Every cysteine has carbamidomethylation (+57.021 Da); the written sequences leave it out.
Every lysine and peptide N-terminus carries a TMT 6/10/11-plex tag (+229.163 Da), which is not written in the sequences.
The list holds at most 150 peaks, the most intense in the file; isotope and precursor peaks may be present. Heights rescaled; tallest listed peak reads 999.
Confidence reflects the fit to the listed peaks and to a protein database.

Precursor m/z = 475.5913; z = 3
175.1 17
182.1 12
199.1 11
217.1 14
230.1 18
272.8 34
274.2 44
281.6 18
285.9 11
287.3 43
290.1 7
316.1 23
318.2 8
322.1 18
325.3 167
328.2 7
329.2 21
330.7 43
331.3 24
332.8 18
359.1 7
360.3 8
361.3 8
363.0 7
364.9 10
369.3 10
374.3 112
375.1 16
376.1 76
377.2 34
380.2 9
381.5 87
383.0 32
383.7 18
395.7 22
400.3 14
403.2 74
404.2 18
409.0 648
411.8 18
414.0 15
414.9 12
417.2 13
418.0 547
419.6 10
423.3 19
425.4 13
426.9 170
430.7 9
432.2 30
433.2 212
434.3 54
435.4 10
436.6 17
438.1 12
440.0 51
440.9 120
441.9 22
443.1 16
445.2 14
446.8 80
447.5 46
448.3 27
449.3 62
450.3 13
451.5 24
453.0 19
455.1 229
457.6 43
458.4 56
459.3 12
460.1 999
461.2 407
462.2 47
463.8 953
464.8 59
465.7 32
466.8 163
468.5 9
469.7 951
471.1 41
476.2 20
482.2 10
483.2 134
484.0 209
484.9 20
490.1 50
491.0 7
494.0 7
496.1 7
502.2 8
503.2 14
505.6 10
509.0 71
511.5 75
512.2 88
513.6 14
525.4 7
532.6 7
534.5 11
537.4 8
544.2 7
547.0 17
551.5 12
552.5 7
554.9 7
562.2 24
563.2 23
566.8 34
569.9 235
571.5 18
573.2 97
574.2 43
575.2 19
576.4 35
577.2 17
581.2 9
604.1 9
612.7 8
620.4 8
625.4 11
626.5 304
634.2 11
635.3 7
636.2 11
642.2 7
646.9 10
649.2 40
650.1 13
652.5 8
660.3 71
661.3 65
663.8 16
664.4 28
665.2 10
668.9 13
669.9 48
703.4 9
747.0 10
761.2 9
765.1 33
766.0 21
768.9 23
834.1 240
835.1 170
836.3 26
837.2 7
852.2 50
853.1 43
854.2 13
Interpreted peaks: 274.2: y2 | 403.2: y3 | 573.2: y5 | 287.3: y5(2+) | 660.3: y6 | 381.5: y7(2+) | 664.4: b4 | 426.9: b6(2+) | 483.2: b7(2+) | 512.2: b8(2+) | 374.3: b5-H2O(2+) | 418.0: b6-H2O(2+) | 460.1: y4 or y9(2+) | 469.7: prec-H2O(3+) | 404.2: y3+i | 574.2: y5+i
Ranking:
1. FEGTTSLGEVR (99%)
Modified residues: only the fixed ones
Elemental formula: C59[13C]4H102N15[15N]O21
Error: +0.8 ppm
Cleavages seen: 6 of 10
Species: Mus musculus
Measured neutral mass: 1423.752 Da

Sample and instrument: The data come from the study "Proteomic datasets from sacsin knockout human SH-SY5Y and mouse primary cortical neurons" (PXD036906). Sample organism: Mus musculus. Proteins were cut into peptides with trypsin. MS2 fragmentation method: CID. Fragment tolerance: 0.5 m/z.